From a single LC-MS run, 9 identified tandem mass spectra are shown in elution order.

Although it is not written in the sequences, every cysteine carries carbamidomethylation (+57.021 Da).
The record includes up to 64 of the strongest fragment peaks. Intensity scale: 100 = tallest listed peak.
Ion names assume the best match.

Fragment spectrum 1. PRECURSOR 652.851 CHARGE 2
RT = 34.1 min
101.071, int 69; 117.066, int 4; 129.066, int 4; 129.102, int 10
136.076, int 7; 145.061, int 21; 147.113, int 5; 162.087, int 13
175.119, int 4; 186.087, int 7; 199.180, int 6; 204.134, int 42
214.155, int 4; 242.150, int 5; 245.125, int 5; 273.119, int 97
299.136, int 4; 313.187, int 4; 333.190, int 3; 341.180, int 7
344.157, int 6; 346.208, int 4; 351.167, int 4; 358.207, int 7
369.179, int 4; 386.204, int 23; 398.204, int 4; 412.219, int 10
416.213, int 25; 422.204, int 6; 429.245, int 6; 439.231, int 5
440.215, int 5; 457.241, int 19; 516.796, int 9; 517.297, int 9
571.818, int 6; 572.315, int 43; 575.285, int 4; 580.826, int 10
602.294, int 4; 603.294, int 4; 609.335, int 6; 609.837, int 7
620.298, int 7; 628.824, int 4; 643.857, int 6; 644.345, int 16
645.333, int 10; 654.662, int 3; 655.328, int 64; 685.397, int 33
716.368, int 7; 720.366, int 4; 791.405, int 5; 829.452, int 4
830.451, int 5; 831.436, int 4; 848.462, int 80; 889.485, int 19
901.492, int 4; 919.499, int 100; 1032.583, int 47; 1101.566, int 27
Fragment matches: y1 +K at 147.11; y2 +G at 204.13; y4 +PD at 416.21; y5 +R at 572.32; y6 +L at 685.40; y7 +Y at 848.46; y8 +A at 919.50; y9 +L at 1032.58; y9²⁺ at 516.80; y10²⁺ +Q at 580.83; y11²⁺ +G at 609.34; b2 +SG at 145.06; b3 +Q at 273.12; b4 +L at 386.20; b5 +A at 457.24; b6 +Y at 620.30; b8 +LR at 889.49; b10 +PD at 1101.57; y1-H2O at 129.10; y4-H2O at 398.20; y7-H2O at 830.45; y7-NH3 at 831.44; y8-H2O at 901.49; y10-H2O²⁺ at 571.82; b4-NH3 at 369.18; b5-H2O at 439.23; b5-NH3 at 440.22; b6-H2O at 602.29; a2 at 117.07; a3 at 245.13; a4 at 358.21; a5 at 429.25; int(GQ) at 186.09; int(QL-CO) at 214.16; int(QL) at 242.15; int(QLA) at 313.19; Q immonium at 101.07; Y immonium at 136.08; y9²⁺ iso1 at 517.30; y11²⁺ iso1 at 609.84
Top hit: SGQLAYLRPDGK (99%)
Explained intensity: 80%; Backbone bonds with an ion: 10 of 11

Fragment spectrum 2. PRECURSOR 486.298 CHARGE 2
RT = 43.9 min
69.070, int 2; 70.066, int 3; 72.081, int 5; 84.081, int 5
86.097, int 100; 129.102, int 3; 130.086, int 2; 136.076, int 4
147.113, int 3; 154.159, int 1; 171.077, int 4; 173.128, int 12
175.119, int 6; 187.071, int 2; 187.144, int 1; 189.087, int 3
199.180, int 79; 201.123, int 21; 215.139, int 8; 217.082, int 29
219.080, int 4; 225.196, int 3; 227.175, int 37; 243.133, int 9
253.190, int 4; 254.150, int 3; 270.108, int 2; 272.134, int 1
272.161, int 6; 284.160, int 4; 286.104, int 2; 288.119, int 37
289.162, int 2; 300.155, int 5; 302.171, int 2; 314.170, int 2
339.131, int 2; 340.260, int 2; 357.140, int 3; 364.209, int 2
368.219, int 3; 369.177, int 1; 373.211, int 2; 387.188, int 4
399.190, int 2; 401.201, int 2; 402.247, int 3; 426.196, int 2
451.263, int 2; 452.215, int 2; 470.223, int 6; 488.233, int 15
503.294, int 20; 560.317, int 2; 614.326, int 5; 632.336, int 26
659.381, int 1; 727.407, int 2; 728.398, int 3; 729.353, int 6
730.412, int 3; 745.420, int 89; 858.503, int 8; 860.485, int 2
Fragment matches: y1 +R at 175.12; y2 +N at 289.16; y3 +L at 402.25; y4 +T at 503.29; y5 +E at 632.34; y6 +L at 745.42; y6²⁺ at 373.21; y7 +I at 858.50; b2 +II at 227.18; b3 +L at 340.26; y2-NH3 at 272.13; y5-H2O at 614.33; y6-H2O at 727.41; y6-NH3 at 728.40; y6-H2O²⁺ at 364.21; a2 at 199.18; int(TL-CO) at 187.14; int(TL) at 215.14; int(LE) at 243.13; L/I immonium at 86.10
Top hit: IILETLNR (99%)
Explained intensity: 64%; Backbone bonds with an ion: 7 of 7

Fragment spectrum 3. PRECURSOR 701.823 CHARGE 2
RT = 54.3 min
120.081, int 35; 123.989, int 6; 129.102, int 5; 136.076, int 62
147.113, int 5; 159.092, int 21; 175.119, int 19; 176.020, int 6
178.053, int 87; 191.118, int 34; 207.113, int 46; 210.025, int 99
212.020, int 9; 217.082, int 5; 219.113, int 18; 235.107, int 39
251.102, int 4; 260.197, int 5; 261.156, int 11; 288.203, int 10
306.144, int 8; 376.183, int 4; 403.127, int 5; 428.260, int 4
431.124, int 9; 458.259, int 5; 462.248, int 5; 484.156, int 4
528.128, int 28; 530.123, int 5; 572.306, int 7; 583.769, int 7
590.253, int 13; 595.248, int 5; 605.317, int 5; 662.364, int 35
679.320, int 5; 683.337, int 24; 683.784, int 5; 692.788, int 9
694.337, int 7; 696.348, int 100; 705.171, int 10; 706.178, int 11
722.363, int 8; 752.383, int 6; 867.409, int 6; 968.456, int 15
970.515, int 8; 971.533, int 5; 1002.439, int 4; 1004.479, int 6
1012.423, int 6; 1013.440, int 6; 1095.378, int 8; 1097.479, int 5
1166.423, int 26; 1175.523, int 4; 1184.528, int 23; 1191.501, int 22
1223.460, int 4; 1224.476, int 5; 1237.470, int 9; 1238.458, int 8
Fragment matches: y1 +K at 147.11; y2 +L at 260.20; y5 +TED at 605.32; y6 +F at 752.38; y7 +D at 867.41; y8 +T at 968.46; y10 +SE at 1184.53; b2 +AF at 219.11; b3 +S at 306.14; y1-H2O at 129.10; y10-H2O²⁺ at 583.77; a2 at 191.12; F immonium at 120.08
Top hit: AFSETDFTEDLK (99%)
Explained intensity: 17%; Backbone bonds with an ion: 8 of 11

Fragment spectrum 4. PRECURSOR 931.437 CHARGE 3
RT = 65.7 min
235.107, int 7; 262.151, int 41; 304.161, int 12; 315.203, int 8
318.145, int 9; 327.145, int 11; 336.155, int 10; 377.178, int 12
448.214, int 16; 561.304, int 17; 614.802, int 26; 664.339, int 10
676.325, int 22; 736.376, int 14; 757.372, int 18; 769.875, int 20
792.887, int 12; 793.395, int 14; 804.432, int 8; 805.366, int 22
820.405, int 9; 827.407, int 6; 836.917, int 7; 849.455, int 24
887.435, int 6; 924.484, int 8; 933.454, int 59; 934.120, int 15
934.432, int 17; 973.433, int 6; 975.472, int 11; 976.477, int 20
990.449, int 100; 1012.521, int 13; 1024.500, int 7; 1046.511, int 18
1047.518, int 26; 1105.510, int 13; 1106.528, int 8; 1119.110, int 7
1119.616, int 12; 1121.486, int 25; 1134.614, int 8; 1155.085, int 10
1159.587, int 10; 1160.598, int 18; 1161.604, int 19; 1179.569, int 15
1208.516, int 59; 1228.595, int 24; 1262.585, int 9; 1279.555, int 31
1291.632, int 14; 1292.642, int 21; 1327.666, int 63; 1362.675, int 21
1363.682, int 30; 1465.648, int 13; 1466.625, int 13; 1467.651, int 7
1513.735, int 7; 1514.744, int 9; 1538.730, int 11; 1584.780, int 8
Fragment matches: y2 +SR at 262.15; y3 +D at 377.18; y4 +A at 448.21; y5 +L at 561.30; y6 +D at 676.33; y7 +E at 805.37; y9 +GQ at 990.45; y10 +M at 1121.49; y11 +S at 1208.52; y12 +A at 1279.56; y13 +W at 1465.65; b8 at 736.38; b9 +L at 849.46; b10 +Y at 1012.52; b12 +TD at 1228.60; b12²⁺ at 614.80; b13 +V at 1327.67; b13²⁺ at 664.34; b14 +W at 1513.74; b14²⁺ at 757.37; b15 +A at 1584.78; b15²⁺ at 792.89; y9-NH3 at 973.43; b16-H2O²⁺ at 827.41; b15²⁺ iso1 at 793.40; b14 iso1 at 1514.74
Top hit: AAAQGSHILYTDVWASMGQEDLADSR (99%)
Explained intensity: 53%; Backbone bonds with an ion: 15 of 25
Probable second peptide in the scan: YATYAMLAGDASILDER (2+, m/z 930.44): b2 at 235.11; y2 at 304.16; b3 at 336.16; y9 at 975.47; y10 at 1046.51; y11 at 1159.59

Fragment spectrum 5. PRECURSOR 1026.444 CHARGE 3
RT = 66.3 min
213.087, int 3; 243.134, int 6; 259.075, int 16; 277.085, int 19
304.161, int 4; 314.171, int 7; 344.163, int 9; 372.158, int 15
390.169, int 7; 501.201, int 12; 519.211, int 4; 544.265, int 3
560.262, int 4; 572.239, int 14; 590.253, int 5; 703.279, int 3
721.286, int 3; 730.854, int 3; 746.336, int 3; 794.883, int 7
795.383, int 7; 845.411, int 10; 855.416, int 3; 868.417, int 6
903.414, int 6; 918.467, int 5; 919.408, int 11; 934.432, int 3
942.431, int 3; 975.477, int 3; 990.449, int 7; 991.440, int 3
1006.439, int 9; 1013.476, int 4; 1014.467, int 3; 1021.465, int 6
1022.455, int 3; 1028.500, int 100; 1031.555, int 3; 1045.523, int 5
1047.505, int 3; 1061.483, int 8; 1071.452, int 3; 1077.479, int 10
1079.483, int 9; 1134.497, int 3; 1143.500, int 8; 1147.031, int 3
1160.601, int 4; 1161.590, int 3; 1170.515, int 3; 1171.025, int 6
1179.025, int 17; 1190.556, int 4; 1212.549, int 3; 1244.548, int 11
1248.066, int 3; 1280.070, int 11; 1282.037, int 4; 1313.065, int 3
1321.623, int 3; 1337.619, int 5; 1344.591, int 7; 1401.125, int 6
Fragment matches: y4 at 560.26; y7 +PFD at 919.41; y8 +S at 1006.44; y9 +A at 1077.48; y10 +I at 1190.56; y11 +F at 1337.62; y16²⁺ at 934.43; y18²⁺ +SS at 1021.47; y20²⁺ +ED at 1143.50; y21²⁺ +A at 1179.03; y22²⁺ +M at 1244.55; y23²⁺ +A at 1280.07; y24²⁺ +E at 1344.59; y25²⁺ +I at 1401.13; b2 +EM[Oxidation] at 277.09; b3 +I at 390.17; b4 +E at 519.21; b5 +A at 590.25; b6 +M at 721.29; y7-CH4SO at 855.42; y9-CH4SO at 1013.48; y20-H2O²⁺ at 1134.50; y21-NH3²⁺ at 1170.52; y22-CH4SO²⁺ at 1212.55; y23-CH4SO²⁺ at 1248.07; b2-CH4SO at 213.09; b2-H2O at 259.08; b3-H2O at 372.16; b4-H2O at 501.20; b5-H2O at 572.24; b6-H2O at 703.28; int(IE) at 243.13; int(IEA) at 314.17; y21-NH3²⁺ iso1 at 1171.03
Top hit: EM[Oxidation]IEAMAEDSSLNSTDFIASPFDHM[Oxidation]TR (98%)
Explained intensity: 52%; Backbone bonds with an ion: 14 of 26

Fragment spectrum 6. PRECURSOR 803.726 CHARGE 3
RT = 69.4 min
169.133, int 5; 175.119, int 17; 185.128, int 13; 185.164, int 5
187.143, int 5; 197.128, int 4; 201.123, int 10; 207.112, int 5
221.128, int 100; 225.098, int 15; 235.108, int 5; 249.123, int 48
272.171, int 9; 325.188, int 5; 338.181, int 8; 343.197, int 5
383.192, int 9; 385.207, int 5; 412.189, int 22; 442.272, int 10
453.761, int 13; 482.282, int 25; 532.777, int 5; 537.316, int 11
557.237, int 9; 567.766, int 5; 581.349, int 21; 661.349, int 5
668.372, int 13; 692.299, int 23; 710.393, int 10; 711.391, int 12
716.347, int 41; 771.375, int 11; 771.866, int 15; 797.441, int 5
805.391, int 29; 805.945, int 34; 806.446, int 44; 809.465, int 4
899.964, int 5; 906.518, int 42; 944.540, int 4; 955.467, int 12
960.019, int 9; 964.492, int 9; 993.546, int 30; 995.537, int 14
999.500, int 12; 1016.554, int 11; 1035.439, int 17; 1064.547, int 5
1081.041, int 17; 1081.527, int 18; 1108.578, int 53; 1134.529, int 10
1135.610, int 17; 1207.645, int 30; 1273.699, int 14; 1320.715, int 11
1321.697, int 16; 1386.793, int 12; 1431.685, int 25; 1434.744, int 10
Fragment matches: y1 +R at 175.12; y4 +GIH at 482.28; y5 +V at 581.35; y6 +E at 710.39; y7 +V at 809.47; y8 +P at 906.52; y8²⁺ at 453.76; y9 +S at 993.55; y10 +D at 1108.58; y11 +V at 1207.65; y12 +L at 1320.72; y13²⁺ +T at 711.39; y16²⁺ +DFD at 899.96; y18²⁺ +AQ at 999.50; y19²⁺ +Y at 1081.04; b2 +TF at 249.12; b3 +Y at 412.19; y17-NH3²⁺ at 955.47; a2 at 221.13; int(PV-CO) at 169.13; int(PV) at 197.13; int(YA-CO) at 207.11; int(YA) at 235.11; int(VEVG) at 385.21
Top hit: TFYAQDFDTLVDSPVEVGIHR (99%)
Explained intensity: 49%; Backbone bonds with an ion: 14 of 20

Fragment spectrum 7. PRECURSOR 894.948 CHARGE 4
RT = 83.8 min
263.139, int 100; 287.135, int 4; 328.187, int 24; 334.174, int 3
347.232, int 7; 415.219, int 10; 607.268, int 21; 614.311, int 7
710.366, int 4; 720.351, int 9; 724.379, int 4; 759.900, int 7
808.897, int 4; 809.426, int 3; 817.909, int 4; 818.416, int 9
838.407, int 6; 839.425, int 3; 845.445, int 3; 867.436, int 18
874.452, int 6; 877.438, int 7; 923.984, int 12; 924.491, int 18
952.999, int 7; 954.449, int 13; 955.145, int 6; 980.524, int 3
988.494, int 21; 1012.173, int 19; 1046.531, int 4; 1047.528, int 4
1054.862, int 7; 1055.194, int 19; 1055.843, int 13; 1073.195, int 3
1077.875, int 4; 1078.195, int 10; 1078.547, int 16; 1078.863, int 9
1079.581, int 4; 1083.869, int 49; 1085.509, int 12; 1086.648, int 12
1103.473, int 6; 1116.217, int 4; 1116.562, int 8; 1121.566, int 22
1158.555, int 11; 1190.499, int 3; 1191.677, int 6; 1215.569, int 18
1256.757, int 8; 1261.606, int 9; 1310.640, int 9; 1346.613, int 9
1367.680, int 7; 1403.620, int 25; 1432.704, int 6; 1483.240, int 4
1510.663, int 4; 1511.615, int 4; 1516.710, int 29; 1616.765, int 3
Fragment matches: y6 at 607.27; y7 +L at 720.35; y8 +F at 867.44; y9 +S at 954.45; y11 +GF at 1158.56; y12 +G at 1215.57; y13 +M at 1346.61; y14 +G at 1403.62; y15 +L at 1516.71; y25²⁺ at 1310.64; y28³⁺ +TEI at 988.49; y29³⁺ +A at 1012.17; y30³⁺ +Q at 1054.86; y31³⁺ +S at 1083.87; y32³⁺ +I at 1121.57; b3 +DVI at 328.19; b4 +S at 415.22; b6 +QA at 614.31; y31-NH3²⁺ at 1616.77; int(SQA) at 287.14; y30³⁺ iso1 at 1055.19
Top hit: DVISQATEIVSARPEVEHVLGMGGFSFLGNDSSK (90%)
Explained intensity: 48%; Backbone bonds with an ion: 15 of 33

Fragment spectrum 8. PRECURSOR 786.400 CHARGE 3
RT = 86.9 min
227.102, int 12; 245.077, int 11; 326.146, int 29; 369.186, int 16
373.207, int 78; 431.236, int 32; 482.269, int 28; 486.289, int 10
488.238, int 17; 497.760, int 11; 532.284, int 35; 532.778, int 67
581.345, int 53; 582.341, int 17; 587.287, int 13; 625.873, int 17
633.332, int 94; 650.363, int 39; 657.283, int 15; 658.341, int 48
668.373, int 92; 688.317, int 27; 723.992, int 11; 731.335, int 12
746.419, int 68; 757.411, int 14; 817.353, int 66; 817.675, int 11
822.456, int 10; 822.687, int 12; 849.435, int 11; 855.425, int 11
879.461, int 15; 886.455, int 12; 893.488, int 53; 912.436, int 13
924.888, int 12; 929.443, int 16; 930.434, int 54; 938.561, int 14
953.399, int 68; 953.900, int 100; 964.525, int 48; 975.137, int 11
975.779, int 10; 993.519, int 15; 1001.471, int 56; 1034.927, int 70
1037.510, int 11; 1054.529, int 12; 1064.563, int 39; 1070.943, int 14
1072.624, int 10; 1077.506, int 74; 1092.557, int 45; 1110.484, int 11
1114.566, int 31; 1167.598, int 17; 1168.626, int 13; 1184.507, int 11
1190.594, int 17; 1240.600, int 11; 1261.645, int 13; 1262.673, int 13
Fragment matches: y3 +PEK at 373.21; y4 +D at 488.24; y6 +AE at 688.32; y7 +E at 817.35; y8 +L at 930.43; y9 +F at 1077.51; y10 +L at 1190.59; y17²⁺ at 964.53; b2 +DE at 245.08; b6 at 657.28; b8 +VV at 855.43; b10 +AQ at 1054.53; b11 +L at 1167.60; y8-H2O at 912.44; y10-NH3²⁺ at 587.29; b10-NH3 at 1037.51; b12-H2O at 1262.67
Top hit: DENANLVVAQLLFLEAEDPEK (99%)
Explained intensity: 26%; Backbone bonds with an ion: 12 of 20

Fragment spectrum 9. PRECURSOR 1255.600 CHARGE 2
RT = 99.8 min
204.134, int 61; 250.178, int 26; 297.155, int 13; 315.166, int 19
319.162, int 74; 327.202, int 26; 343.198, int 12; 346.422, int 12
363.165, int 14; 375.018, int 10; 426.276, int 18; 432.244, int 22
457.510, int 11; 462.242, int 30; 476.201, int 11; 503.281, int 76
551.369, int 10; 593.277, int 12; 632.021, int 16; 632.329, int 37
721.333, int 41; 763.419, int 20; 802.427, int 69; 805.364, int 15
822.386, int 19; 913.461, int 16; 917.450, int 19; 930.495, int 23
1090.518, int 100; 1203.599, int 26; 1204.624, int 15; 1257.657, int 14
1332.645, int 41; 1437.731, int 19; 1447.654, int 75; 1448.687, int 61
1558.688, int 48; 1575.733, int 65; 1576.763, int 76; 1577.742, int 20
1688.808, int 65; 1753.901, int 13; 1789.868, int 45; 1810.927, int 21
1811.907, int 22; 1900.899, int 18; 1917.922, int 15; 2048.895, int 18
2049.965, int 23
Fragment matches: y2 +GK at 204.13; y3 +D at 319.16; y4 +L at 432.24; y5 +A at 503.28; y6 +E at 632.33; y8 +GL at 802.43; y9 +Q at 930.50; y10 +C at 1090.52; y11 +I at 1203.60; y12 +E at 1332.65; y13 +D at 1447.65; y14 +Q at 1575.73; y15 +L at 1688.81; y16 +T at 1789.87; y17 +Q at 1917.92; b3 +VSQ at 315.17; b4 +F at 462.24; b5 +M at 593.28; b6 +Q at 721.33; b7 +T at 822.39; y9-NH3 at 913.46; y14-NH3 at 1558.69; y17-NH3 at 1900.90; b3-H2O at 297.16; b7-NH3 at 805.36; b8-H2O at 917.45; int(QTL) at 343.20; int(SQF) at 363.17
Top hit: VSQFMQTLQDEICQGLEALDGK (99%)
Explained intensity: 70%; Backbone bonds with an ion: 17 of 21

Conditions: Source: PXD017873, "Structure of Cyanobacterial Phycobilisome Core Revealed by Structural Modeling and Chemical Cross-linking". The origin of the sample is Synechocystis sp. PCC 6803 substr. GT-S. Phycobilisome core was cross-linked with BS3-H12/D12 (10-, 50- or 100-fold excess), quenched with Tris, desalted and acetone precipitated. It was reduced with TCEP, alkylated with iodoacetamide and digested with Lys-C and trypsin, then analysed by LC-MS/MS on a Q Exactive HF. Experimental condition: treatment: BS3 chemical cross-linking. Digestion enzyme: trypsin. Instrument = Q Exactive HF.